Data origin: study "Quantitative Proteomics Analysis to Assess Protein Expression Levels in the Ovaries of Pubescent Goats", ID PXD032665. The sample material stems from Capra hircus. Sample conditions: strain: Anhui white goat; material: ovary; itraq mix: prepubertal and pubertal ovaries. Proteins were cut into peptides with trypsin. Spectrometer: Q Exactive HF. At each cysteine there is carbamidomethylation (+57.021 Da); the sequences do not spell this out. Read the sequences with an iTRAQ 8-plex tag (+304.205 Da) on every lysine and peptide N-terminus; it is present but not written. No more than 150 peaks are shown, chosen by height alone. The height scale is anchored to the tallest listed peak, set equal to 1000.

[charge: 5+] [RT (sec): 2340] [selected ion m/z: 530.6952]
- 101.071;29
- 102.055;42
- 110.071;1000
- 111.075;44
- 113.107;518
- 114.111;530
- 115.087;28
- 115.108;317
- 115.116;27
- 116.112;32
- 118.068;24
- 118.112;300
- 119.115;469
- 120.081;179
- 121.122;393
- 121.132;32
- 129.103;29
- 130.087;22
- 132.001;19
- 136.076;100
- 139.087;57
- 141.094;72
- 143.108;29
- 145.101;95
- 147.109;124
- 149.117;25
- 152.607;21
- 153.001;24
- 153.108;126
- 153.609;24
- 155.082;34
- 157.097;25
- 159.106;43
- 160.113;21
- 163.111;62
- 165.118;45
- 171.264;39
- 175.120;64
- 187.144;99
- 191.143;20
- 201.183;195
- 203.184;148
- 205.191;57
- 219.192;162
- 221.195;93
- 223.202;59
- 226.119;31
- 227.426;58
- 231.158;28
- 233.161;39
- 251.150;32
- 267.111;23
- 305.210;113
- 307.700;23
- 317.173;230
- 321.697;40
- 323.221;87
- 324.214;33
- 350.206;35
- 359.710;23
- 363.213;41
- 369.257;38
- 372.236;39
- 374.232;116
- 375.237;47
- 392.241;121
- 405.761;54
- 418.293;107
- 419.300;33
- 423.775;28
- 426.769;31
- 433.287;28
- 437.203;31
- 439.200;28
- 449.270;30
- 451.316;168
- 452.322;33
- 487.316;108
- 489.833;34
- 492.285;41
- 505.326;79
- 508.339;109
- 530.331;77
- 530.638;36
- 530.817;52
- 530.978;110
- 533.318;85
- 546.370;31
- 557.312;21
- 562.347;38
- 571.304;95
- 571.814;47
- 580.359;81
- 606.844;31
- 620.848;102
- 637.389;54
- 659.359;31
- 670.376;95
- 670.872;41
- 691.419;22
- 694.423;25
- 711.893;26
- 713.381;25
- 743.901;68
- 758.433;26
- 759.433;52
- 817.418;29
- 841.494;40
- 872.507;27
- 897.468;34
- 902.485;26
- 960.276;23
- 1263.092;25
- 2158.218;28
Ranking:
  KDCEVVM(+15.99)M(+15.99)IGLPGAGK (strong, 90%)
Mods: oxidation on M7 and oxidation on M8; Formula: C93[13C]21H197N28[15N]3O33S3; Theoretical neutral mass: 2648.4468 Da; Mass error: -2.7 ppm; Matched intensity: 38%; Cleavages seen: 10 of 15; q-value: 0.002; Measured neutral mass: 2648.440 Da; Order not shown by the fragments: C3-E4, I9-G10, L11-A14
Matched peaks: 451.316 is y1; 508.339 is y2; 423.775 is y6²⁺; 369.257 is b1²⁺; 426.769 is b2²⁺; 571.304 is b4²⁺; 620.848 is b5²⁺; 670.376 is b6²⁺; 743.901 is b7²⁺; 817.418 is b8²⁺; 902.485 is b10²⁺; 562.347 is y3-NH3; 102.055 is E immonium; 305.210 is whole tag; 113.107 is reporter ion; 114.111 is reporter ion; 115.108 is reporter ion; 115.116 is reporter ion; 116.112 is reporter ion; 118.112 is reporter ion; 119.115 is reporter ion; 121.122 is reporter ion; 452.322 is y1 13C; 670.872 is b6²⁺ 13C